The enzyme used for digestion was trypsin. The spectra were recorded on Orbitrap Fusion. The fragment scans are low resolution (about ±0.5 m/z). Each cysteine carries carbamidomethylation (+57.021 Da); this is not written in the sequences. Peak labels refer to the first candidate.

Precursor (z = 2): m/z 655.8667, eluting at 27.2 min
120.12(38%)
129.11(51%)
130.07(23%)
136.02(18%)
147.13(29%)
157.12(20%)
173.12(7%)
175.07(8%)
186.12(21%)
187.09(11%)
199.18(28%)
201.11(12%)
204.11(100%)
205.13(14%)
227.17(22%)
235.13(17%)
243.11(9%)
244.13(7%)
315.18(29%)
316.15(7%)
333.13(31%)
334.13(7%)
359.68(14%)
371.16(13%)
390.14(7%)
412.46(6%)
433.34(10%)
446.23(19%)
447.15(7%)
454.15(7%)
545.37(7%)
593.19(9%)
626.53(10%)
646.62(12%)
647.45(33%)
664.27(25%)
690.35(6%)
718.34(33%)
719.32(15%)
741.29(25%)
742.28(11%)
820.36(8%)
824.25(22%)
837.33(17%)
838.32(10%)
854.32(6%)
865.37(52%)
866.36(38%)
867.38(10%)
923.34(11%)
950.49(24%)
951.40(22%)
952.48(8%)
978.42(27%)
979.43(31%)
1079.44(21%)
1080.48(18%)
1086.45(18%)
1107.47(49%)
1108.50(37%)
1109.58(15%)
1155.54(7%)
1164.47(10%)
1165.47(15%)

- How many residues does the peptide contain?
  It contains 11 residues.

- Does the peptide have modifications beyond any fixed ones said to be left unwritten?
  None.

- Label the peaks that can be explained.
  120.12: imm(F), 129.11: a1, 147.13: y1, 186.12: y2-18, 204.11: y2, 315.18: y3-18 or b5-18^2, 333.13: y3, 359.68: b6^2, 433.34: b7^2, 446.23: y4, 447.15: y4 M+1, 593.19: y5, 646.62: precursor-18^2, 664.27: y6, 690.35: a6, 718.34: b6, 719.32: b6 M+1, 865.37: b7, 950.49: a8, 978.42: b8, 1107.47: b9, 1108.50: b9 M+1, 1164.47: b10

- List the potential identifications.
  1. RPVFFAFLEGK, 0.99

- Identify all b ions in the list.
  b6, b7, b8, b9 and b10.

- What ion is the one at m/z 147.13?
  At m/z 147.13 the ion is y1, which denotes the last residue (K), charge 1+.

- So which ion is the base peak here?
  Ion: y2. m/z: 204.11. Corresponds to the last 2 residues (GK), charge 1+.

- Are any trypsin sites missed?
  No missed sites.